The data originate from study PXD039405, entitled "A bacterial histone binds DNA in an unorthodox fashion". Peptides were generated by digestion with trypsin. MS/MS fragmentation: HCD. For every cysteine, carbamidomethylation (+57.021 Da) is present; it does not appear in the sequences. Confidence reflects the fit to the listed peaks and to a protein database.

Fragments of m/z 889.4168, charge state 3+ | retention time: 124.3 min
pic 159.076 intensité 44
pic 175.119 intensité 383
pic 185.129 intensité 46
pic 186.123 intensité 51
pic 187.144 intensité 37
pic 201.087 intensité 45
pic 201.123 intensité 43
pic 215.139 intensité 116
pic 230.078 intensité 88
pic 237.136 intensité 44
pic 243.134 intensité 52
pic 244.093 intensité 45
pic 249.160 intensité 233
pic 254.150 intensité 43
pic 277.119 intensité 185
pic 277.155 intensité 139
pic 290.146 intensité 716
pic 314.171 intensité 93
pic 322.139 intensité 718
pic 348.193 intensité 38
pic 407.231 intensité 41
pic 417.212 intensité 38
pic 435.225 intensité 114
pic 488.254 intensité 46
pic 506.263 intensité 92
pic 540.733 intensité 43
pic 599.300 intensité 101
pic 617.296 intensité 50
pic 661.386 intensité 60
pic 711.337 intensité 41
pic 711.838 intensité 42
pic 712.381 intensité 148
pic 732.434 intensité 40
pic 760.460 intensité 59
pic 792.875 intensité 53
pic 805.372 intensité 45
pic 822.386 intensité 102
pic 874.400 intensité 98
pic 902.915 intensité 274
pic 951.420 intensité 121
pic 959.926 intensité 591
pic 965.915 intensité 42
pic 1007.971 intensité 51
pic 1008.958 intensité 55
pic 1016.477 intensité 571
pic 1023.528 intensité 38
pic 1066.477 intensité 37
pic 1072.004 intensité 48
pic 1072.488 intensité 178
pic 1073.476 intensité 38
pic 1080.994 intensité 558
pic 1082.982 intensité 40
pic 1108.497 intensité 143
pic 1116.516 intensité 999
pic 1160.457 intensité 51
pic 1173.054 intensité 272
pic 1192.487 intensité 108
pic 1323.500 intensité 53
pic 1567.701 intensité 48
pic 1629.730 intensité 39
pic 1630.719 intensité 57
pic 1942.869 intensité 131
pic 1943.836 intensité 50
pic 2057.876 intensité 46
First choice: SAYLAEINGYYLVEEEGFRGDDR, high, 99%
Modifications: none | Molecular formula: C118H172N30O41 | Mass error: -0.4 ppm | Backbone bonds with an ion: 15 of 22 | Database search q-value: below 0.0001 | Taxon: Bdellovibrio bacteriovorus | Measured neutral mass: 2665.229 Da | Stretches of unproven order: S1-A2, L12-E14, G17-D21
What each peak is:
- 159.076: b2
- 175.119: y1
- 185.129: internal LA
- 201.087: internal AE
- 215.139: internal EI-CO
- 243.134: internal EI
- 249.160: internal YL-CO
- 277.155: internal YL
- 290.146: y2
- 314.171: internal LAE
- 322.139: b3
- 348.193: internal AYL
- 407.231: a4
- 417.212: b4-H2O
- 435.225: b4
- 488.254: b5-H2O
- 506.263: b5
- 540.733: y9++
- 617.296: b6-H2O
- 711.337: y12++
- 711.838: y12++ 13C
- 792.875: y13++
- 822.386: y7
- 874.400: y14++
- 902.915: y15++
- 951.420: y8
- 959.926: y16++
- 1007.971: y17-NH3++
- 1016.477: y17++
- 1072.004: y18-H2O++
- 1072.488: y18-NH3++
- 1080.994: y18++
- 1116.516: y19++
- 1173.054: y20++
- 1192.487: y10-NH3
- 1567.701: y13-NH3